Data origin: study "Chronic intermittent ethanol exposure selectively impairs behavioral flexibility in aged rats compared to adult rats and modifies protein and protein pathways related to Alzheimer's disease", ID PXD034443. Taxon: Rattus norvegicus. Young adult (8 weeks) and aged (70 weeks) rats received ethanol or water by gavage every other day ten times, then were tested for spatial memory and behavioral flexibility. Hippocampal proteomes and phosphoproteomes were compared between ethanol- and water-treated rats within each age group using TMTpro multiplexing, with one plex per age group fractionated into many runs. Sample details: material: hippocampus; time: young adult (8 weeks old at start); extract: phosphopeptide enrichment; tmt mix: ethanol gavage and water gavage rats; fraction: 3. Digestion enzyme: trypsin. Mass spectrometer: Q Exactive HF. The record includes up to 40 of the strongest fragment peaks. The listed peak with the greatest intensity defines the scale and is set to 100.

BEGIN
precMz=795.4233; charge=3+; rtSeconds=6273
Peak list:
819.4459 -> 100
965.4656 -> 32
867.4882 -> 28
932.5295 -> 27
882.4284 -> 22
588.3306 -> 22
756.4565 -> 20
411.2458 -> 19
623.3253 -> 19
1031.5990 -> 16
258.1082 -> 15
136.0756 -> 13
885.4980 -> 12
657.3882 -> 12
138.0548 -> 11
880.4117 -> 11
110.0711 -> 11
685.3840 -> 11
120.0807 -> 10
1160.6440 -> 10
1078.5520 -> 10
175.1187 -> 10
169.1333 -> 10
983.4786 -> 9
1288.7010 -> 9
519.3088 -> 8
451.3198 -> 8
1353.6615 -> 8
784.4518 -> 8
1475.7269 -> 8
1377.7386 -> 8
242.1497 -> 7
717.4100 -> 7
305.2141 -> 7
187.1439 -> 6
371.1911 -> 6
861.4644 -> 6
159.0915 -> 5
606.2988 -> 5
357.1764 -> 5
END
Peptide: [TMTpro]-VDS[Phospho]PVTIQEVLPVPDHVR
Match probability: 99%
Chemical formula: C97[13C]7H172N25[15N]2O34P | Error: +0.3 ppm | Backbone bonds with an ion: 11 of 17 | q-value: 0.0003 | Observed mass: 2383.248 Da
Peak assignments:
* 110.0711 = H immonium
* 175.1187 = y1
* 242.1497 = internal IQ
* 258.1082 = internal QE
* 305.2141 = intact tag
* 357.1764 = internal QEV
* 371.1911 = internal IQE
* 411.2458 = y3
* 519.3088 = b2
* 588.3306 = b3-H3PO4
* 606.2988 = y5-NH3
* 623.3253 = y5
* 685.3840 = b4-H3PO4
* 784.4518 = b5-H3PO4
* 819.4459 = y7
* 882.4284 = b5
* 885.4980 = b6-H3PO4
* 932.5295 = y8
* 965.4656 = b6-H2O
* 983.4786 = b6
* 1031.5990 = y9
* 1078.5520 = b7-H2O
* 1160.6440 = y10
* 1288.7010 = y11
* 1353.6615 = b9